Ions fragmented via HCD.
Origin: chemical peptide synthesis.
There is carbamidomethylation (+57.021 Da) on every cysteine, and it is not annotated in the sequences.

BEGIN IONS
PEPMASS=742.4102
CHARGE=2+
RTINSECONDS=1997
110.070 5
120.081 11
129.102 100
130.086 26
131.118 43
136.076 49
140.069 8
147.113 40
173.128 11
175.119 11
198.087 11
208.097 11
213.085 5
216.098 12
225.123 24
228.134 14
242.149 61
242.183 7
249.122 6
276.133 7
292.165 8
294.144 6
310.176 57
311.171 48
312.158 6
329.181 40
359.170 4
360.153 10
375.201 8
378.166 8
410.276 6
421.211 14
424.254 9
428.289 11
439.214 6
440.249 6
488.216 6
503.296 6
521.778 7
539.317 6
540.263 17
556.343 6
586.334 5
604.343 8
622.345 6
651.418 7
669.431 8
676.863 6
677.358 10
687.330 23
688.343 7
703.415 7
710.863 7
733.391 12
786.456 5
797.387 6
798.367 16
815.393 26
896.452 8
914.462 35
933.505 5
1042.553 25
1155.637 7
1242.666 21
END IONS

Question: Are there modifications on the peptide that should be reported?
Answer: The answer is no.

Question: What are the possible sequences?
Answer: IQSIKVQFTEYK
Match confidence: very high, 99%
Runners-up: none found

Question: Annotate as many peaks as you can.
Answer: y1-H2O at 129.102; b2 at 242.149; y2 at 310.176; Y immonium at 136.076; b3-H2O at 311.171; y1 at 147.113; b3 at 329.181; y7 at 914.462; y1-NH3 at 130.086; y6 at 815.393; y8 at 1042.553; b2-NH3 at 225.123; y5 at 687.330; y10 at 1242.666; y4 at 540.263; y6-NH3 at 798.367; y3-H2O at 421.211; int. VQ at 228.134; int. QS at 216.098; F immonium at 120.081; int. QS-H2O at 198.087; int. SIKV at 428.289; int. FTE-H2O at 360.153; y11-NH3++ at 677.358; b4-H2O at 424.254; y2-H2O at 292.165; int. FTE at 378.166; int. VQF at 375.201; b6 at 669.431; y7-H2O at 896.452; int. QF at 276.133; y9 at 1155.637; y8++ at 521.778; b6-H2O at 651.418; int. IK at 242.183; y6-H2O at 797.387; b3-NH3 at 312.158; int. KVQF at 503.296; y11-H2O++ at 676.863; y3 at 439.214; int. FT at 249.122

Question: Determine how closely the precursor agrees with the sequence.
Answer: The m/z should be 742.4114 in theory, so the error is -1.6 ppm.

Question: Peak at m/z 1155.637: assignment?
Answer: It is y9 at m/z 1155.637: the last 9 residues (IKVQFTEYK), charge 1+.

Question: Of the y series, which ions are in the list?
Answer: y1, y2, y3, y4, y5, y6, y7, y8, y9 and y10.

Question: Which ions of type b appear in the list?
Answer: b2, b3 and b6.